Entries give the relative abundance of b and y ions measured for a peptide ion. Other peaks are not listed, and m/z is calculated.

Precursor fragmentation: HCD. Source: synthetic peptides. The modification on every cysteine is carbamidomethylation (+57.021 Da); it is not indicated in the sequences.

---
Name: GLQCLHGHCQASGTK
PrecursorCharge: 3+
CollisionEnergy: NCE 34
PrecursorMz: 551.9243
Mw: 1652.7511
mz_values: [678.301, 541.743, 945.421, 742.330, 751.340, 171.113, 473.214, 392.214, 598.285, 147.113, 888.399, 463.251, 305.182, 1082.480, 591.310, 248.160, 299.171, 596.261, 444.703, 376.174, 459.202, 1195.564, 709.345, 631.779, 703.806]
intensity_values: [999, 906, 647, 555, 444, 407, 351, 333, 314, 278, 259, 240, 222, 204, 166, 148, 111, 111, 74, 55, 55, 55, 37, 19, 19]
ion: ["y12++", "y10++", "y9", "y13++", "y7", "b2", "y9++", "y4", "y11++", "y1", "y8", "y5", "y3", "y10", "y6", "y2", "b3", "b10++", "y8++", "y7++", "b4", "y11", "b6", "b11++", "b13++"]

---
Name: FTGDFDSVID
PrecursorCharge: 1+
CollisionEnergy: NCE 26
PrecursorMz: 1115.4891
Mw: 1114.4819
mz_values: [869.368, 421.172, 683.267, 770.299, 982.452, 568.240, 249.123, 247.129]
intensity_values: [999, 643, 632, 436, 287, 241, 161, 80]
ion: ["b8", "b4", "b6", "b7", "b9", "b5", "b2", "y2"]

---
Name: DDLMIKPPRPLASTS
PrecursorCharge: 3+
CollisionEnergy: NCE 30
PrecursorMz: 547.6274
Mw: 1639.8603
mz_values: [344.145, 106.050, 475.186, 717.892, 674.376, 768.416, 231.061, 925.510, 588.270, 207.098, 649.368, 705.911, 463.259, 527.306, 638.858, 533.789, 104.052, 813.417, 828.457]
intensity_values: [999, 759, 679, 549, 460, 350, 300, 290, 250, 230, 140, 130, 120, 110, 110, 50, 40, 40, 40]
ion: ["b3", "y1", "b4", "b13++", "b12++", "b14++", "b2", "y9", "b5", "y2", "y12++", "y13++", "y9++", "y10++", "b11++", "b9++", "Imm-M", "b7", "y8"]

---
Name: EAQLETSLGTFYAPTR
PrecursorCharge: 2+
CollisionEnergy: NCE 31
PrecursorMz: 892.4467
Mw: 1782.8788
mz_values: [912.457, 1213.621, 373.219, 329.146, 1112.573, 444.257, 1342.664, 1025.542, 607.320, 754.388, 1455.748, 855.436, 175.119, 442.230, 571.272, 201.087, 672.320]
intensity_values: [999, 609, 579, 500, 440, 400, 390, 320, 240, 230, 210, 200, 150, 130, 90, 50, 20]
ion: ["y8", "y11", "y3", "b3", "y10", "y4", "y12", "y9", "y5", "y6", "y13", "y7", "y1", "b4", "b5", "b2", "b6"]

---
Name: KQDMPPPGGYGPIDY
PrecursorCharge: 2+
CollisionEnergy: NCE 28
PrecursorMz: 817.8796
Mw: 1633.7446
mz_values: [1132.531, 503.228, 1128.514, 1035.478, 1071.493, 938.425, 507.245, 727.343, 297.108, 564.266, 182.081, 600.281, 613.287, 564.761, 669.829, 851.408, 908.429, 697.334, 1338.651, 372.188, 841.373, 257.161]
intensity_values: [999, 979, 679, 559, 529, 450, 410, 400, 350, 310, 280, 270, 230, 190, 190, 190, 170, 150, 130, 100, 80, 70]
ion: ["y11", "b4", "b11", "y10", "b10", "y9", "y4", "b14++", "y2", "y5", "y1", "b5", "b12++", "b11++", "b13++", "b8", "b9", "b6", "b13", "b3", "y8", "b2"]

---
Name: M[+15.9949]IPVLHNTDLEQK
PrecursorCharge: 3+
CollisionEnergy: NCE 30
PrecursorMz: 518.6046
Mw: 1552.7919
mz_values: [647.344, 549.283, 847.416, 984.474, 492.741, 261.127, 1097.559, 275.171, 517.298, 147.113, 598.817, 733.373, 632.325, 703.886, 404.214]
intensity_values: [999, 200, 150, 130, 110, 90, 80, 70, 70, 60, 50, 50, 30, 20, 10]
ion: ["y11++", "y9++", "y7", "y8", "y8++", "b2", "y9", "y2", "y4", "y1", "y10++", "y6", "y5", "y12++", "y3"]

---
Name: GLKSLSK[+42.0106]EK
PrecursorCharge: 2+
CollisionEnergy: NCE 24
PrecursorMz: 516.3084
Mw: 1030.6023
mz_values: [733.409, 431.256, 533.293, 646.377, 861.504, 386.240, 299.208, 499.324, 147.113, 171.113, 885.504, 446.261, 487.798, 276.155, 586.356, 756.461]
intensity_values: [999, 989, 240, 220, 190, 90, 80, 80, 70, 70, 70, 50, 50, 40, 30, 30]
ion: ["y6", "y7++", "y4", "y5", "y7", "b4", "b3", "b5", "y1", "b2", "b8", "y3", "y8++", "y2", "b6", "b7"]